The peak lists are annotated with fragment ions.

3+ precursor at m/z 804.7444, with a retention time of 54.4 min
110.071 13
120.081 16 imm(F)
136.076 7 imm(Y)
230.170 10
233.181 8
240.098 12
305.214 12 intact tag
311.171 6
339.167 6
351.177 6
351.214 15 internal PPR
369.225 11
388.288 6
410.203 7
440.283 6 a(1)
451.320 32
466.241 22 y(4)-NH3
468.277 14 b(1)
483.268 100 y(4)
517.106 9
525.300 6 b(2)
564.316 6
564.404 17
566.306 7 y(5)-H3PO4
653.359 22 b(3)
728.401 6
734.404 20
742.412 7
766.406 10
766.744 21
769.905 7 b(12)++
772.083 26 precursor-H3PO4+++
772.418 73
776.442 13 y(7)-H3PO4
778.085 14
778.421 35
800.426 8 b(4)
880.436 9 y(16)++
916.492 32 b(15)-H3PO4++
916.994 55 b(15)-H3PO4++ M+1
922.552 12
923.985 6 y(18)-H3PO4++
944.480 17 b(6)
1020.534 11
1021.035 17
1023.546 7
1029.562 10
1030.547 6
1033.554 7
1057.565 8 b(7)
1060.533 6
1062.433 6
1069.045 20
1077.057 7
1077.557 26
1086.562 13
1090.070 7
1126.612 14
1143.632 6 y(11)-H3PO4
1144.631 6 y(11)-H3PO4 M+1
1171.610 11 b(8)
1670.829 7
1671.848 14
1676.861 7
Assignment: (tmtpro)-YGQFSGLNPGGRPIT(ph)PPRN
ID confidence: 0.99
Elemental formula: C98[13C]7H164N29[15N]2O32P | Calculated monoisotopic mass: 2411.2072 Da | Cleavages seen: 9 of 18 | Protein's organism: Homo sapiens | Measured neutral mass: 2411.211 Da | Peptide ends: one end was not made by the enzyme

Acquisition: In terms of species, the sample is from Homo sapiens. Sample details: strain: HEC-50B; material: cells; time: 12 days culture; extract: phosphopeptides (Fe-NTA enrichment); mixed conditions: wild type and MAPK14 knockout, 2D monolayer and 3D spheroid; fraction: 4. For digestion, trypsin was used. Precursors were fragmented using HCD; instrument: Orbitrap Exploris 480.